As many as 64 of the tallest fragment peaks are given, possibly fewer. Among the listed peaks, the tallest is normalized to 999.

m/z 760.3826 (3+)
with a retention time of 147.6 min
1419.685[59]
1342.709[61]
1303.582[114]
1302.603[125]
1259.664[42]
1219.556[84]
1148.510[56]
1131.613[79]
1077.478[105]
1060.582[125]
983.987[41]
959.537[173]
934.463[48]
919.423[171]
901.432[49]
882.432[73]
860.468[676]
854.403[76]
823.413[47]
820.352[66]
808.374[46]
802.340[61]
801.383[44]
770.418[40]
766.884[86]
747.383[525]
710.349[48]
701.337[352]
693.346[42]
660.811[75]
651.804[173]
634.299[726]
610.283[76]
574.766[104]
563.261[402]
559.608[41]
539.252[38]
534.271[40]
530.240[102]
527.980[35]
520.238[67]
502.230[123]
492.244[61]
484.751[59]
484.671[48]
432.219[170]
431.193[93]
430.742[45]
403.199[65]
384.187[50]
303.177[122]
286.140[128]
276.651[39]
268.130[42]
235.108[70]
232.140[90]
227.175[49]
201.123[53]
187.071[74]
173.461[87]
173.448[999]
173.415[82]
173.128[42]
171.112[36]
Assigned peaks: 232.140 y2; 303.177 y3; 432.219 y4; 563.261 y5; 634.299 y6; 747.383 y7; 860.468 y8; 430.742 y8++; 959.537 y9; 1060.582 y10; 1131.613 y11; 1259.664 y13; 187.071 b2; 286.140 b3; 520.238 b5; 820.352 b9; 919.423 b10; 1077.478 b12; 1148.510 b13; 1219.556 b14; 1419.685 b16; 1342.709 y14-H2O; 268.130 b3-H2O; 431.193 b4-H2O; 502.230 b5-H2O; 802.340 b9-H2O; 1302.603 b15-H2O; 492.244 a5; 171.112 int AV; 173.128 int VT-CO; 201.123 int VT; 227.175 int IL; 235.108 int YA
Plausible peptides:
- EGVYAGGDAVTGAATVILAMEAGR (99%)
Mods: none | Molecular formula: C97H159N27O34S | Share of listed intensity explained: 60% | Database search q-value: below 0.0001 | Neutral mass: 2278.126 Da | Order not shown by the fragments: E1-G2, Y4-A5, G6-A9, G23-R24

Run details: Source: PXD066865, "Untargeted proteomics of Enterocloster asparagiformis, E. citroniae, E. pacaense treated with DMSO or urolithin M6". Anaerobic cultures treated 4 h with 50 µM urolithin M6 or DMSO; cells pelleted, PBS-washed, sonicated in Tris/NaCl lysis buffer with protease inhibitors; soluble proteins analysed by untargeted LC-MS/MS on an Orbitrap Fusion. Sample conditions: material: cell lysate; treatment: vehicle (DMSO); time: 4 h. Enzyme used for proteolysis: trypsin. For these measurements the instrument was Orbitrap Fusion.